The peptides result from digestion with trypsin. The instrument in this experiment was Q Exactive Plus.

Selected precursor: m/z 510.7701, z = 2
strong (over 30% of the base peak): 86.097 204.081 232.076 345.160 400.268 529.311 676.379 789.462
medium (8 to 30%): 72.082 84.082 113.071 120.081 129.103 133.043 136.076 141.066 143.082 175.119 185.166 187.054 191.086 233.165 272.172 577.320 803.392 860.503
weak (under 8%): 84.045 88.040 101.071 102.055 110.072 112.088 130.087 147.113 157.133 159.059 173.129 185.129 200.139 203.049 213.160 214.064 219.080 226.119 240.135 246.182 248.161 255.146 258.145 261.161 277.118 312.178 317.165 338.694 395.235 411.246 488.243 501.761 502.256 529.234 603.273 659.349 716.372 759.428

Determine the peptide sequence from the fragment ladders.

The precursor at m/z 510.7701 with charge 2+ has a neutral mass of 1019.526 Da.

y ions read from the C-terminal end; the starting point is water plus a proton (19.018):
y1 175.119: +156.101 = R
y2 272.172: +97.053 = P
y3 400.268: +128.096 = K
y4 529.311: +129.043 = E
y5 676.379: +147.068 = F
y6 789.462: +113.083 = L/I
y7 860.503: +71.041 = A
Interval from the last y ion to the full peptide (MH+): 160.03 = C(+57.02)

The b series is read from the N-terminus and starts from a proton (1.007):
b2 232.076: +231.069 = perhaps A + C(+57.02) (order unknown)
b3 345.160: +113.084 = L/I

The spectrum matches C[Carbamidomethyl]ALFEKPR, whose calculated mass is 1019.522 Da. The masses do not tell L from I, so that choice is not read from the ladders.

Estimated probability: 0.99
Assignments: 84.045: immonium E-H2O | 84.082: immonium K-NH3 | 86.097: immonium L/I | 102.055: immonium E | 112.088: immonium R-NH3 | 120.081: immonium F | 133.043: a1 | 157.133: int. AL-CO | 175.119: y1 | 185.129: int. AL | 204.081: a2 | 214.064: b2-H2O | 232.076: b2 | 233.165: int. LF-CO | 240.135: int. EK-H2O | 255.146: y2-NH3 | 258.145: int. EK | 261.161: int. LF | 272.172: y2 | 277.118: int. FE | 317.165: a3 | 338.694: y5++ | 345.160: b3 | 395.235: y6++ | 400.268: y3 | 501.761: precursor-H2O++ | 502.256: precursor-NH3++ | 529.311: y4 | 659.349: y5-NH3 | 676.379: y5 | 789.462: y6 | 860.503: y7